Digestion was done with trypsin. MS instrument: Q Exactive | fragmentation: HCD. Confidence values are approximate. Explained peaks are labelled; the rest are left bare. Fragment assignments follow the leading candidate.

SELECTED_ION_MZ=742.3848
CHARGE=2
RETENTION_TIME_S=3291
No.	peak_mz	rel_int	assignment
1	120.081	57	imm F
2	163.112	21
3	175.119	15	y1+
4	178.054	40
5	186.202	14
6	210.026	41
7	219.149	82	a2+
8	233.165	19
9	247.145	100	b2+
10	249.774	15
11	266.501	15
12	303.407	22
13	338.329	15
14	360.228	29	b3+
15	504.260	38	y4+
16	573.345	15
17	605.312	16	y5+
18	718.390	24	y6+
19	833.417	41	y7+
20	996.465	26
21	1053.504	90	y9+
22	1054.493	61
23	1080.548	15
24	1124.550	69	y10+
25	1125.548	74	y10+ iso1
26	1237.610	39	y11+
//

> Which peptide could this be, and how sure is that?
{"VFLAGYDLTPTMR": "99%"}

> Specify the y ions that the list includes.
y1, y4, y5, y6, y7, y9, y10 and y11.